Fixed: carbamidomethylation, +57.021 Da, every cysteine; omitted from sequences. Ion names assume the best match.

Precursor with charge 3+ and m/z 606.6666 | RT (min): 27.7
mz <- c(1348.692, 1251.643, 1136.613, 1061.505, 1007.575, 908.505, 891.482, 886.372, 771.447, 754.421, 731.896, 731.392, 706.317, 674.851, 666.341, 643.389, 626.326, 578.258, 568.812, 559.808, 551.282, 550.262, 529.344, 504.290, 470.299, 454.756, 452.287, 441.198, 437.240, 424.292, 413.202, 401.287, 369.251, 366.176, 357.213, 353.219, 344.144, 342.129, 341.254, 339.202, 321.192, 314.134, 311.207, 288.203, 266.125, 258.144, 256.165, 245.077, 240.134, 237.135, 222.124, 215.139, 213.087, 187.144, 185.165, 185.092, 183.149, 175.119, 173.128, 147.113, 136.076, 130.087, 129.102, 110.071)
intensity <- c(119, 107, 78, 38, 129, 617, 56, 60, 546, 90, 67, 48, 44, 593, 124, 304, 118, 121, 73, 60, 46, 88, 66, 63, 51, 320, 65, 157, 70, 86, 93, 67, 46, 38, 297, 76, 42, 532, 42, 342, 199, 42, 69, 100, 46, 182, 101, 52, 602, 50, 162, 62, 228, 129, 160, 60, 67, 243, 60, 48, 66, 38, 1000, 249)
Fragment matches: 175.119 [y1]; 288.203 [y2]; 401.287 [y3]; 529.344 [y4]; 643.389 [y5]; 771.447 [y6]; 908.505 [y7]; 454.756 [y7++]; 1007.575 [y8]; 504.290 [y8++]; 1136.613 [y9]; 568.812 [y9++]; 1251.643 [y10]; 626.326 [y10++]; 1348.692 [y11]; 674.851 [y11++]; 731.392 [y12++]; 258.144 [b2]; 357.213 [b3]; 470.299 [b4]; 754.421 [y6-NH3]; 891.482 [y7-NH3]; 559.808 [y9-H2O++]; 666.341 [y11-NH3++]; 240.134 [b2-H2O]; 339.202 [b3-H2O]; 452.287 [b4-H2O]; 185.092 [internal-PD-CO]; 213.087 [internal-PD]; 237.135 [internal-VH]; 245.077 [internal-DE]; 266.125 [internal-HQ]; 341.254 [internal-KVI]; 342.129 [internal-PDE]; 344.144 [internal-DEV]; 366.176 [internal-EVH]; 441.198 [internal-PDEV]; 578.258 [internal-PDEVH]; 706.317 [internal-PDEVHQ]; 110.071 [Imm-H]; 731.896 [y12++ isotope]
Top candidate: EKVIPDEVHQNQILR (prob. 99%)
Theoretical neutral mass: 1816.9795 Da | Precursor error: -0.9 ppm | Intensity explained: 72% | Cleavages seen: 13 of 14 | Order taken from the database: E1-K2

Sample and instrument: Experimental condition: run type: standard. MS2 fragmentation method: HCD. Sample: chemically synthesised peptides.